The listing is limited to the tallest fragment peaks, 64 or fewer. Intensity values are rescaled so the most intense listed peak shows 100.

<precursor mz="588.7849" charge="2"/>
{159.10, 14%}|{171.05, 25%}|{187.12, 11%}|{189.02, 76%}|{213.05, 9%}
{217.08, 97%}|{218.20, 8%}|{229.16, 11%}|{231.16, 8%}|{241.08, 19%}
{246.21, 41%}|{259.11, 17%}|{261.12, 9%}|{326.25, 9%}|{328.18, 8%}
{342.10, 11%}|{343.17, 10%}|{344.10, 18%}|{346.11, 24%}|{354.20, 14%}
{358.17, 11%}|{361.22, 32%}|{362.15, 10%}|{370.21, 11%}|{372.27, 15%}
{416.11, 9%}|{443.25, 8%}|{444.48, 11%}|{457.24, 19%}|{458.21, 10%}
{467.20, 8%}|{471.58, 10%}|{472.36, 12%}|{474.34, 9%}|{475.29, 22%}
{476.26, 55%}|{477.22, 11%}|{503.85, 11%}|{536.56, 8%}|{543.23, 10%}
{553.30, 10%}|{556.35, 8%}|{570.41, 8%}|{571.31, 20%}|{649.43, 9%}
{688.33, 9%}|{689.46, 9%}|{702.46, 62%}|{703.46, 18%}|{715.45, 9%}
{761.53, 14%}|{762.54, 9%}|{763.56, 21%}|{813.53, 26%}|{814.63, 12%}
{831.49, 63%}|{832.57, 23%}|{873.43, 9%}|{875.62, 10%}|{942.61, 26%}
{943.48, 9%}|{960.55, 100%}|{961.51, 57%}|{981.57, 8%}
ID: SEEELLDDVK
Estimated confidence: 0.99
Also possible: none close
Mods: none | Formula: C49H81N11O22 | Monoisotopic mass: 1175.5558 Da | Precursor mass error: -0.4 ppm | Explained intensity: 59% | Precursor neutral mass: 1175.555 Da | Order taken from the database: S1-E2, V9-K10
Fragment assignments:
  189.02 a2
  217.08 b2
  229.16 y2-NH3
  246.21 y2
  328.18 b3-H2O
  346.11 b3
  361.22 y3
  362.15 y3 iso1
  457.24 b4-H2O
  475.29 b4
  476.26 y4
  477.22 y4 iso1
  536.56 y9-H2O++
  571.31 y5-H2O
  702.46 y6
  703.46 y6 iso1
  831.49 y7
  832.57 y7 iso1
  960.55 y8
  961.51 y8 iso1

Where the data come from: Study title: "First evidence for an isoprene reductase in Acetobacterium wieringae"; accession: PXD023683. Sample details: organism: enrichment culture (Acetobacterium wieringae and Comamonas sp.); material: cells; medium: H2/bicarbonate minimal medium; treatment: no isoprene; time: 10 days. The peptides come from proteins digested with trypsin. Precursors were fragmented using HCD; instrument: Orbitrap Fusion Lumos. Expect fragment mass errors of up to 0.5 m/z.